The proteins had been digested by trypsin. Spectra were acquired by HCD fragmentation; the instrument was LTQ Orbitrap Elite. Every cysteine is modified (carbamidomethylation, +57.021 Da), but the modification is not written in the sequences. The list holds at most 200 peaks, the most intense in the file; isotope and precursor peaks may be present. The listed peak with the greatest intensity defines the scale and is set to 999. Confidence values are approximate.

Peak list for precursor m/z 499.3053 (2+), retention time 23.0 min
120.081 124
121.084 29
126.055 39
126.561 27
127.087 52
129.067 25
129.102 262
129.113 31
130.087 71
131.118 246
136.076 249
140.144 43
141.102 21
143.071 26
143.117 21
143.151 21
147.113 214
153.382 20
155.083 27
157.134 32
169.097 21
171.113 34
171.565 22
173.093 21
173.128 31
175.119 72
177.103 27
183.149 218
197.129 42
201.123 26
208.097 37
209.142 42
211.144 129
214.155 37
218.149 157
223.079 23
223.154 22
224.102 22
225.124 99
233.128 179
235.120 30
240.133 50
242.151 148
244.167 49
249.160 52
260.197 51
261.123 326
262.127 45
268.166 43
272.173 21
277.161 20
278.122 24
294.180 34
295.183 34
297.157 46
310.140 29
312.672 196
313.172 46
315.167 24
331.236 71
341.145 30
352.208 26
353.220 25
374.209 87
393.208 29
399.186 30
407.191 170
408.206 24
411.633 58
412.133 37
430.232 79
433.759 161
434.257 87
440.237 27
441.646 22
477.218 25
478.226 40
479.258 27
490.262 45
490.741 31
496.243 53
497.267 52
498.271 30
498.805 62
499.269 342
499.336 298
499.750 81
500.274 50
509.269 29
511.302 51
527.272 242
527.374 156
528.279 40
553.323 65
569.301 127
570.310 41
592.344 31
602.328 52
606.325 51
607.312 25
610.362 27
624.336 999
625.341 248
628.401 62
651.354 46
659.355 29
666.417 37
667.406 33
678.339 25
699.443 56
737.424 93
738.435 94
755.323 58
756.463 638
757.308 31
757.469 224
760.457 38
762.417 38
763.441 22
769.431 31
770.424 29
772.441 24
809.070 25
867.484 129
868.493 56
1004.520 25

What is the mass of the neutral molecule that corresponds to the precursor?
Evaluating 2 × (m/z − 1.00728) gives 996.596 Da.

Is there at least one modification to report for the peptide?
No modifications to list.

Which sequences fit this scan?
LQGATPVAIK - 0.99

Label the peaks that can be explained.
| m/z | ion |
|---|---|
| 129.10 | y1-H2O |
| 130.09 | y1-NH3 |
| 147.11 | y1 |
| 214.16 | a2 |
| 225.12 | b2-NH3 |
| 242.15 | b2 |
| 260.20 | y2 |
| 268.17 | int(PVA) |
| 331.24 | y3 |
| 433.76 | y9-H2O++ |
| 434.26 | y9-H2O++ 13C |
| 628.40 | y6 |
| 699.44 | y7 |
| 756.46 | y8 |
| 757.47 | y8 13C |
| 867.48 | y9-NH3 |
| 868.49 | y9-NH3 13C |

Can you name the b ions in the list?
b2.

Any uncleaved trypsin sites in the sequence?
Missed cleavages: none.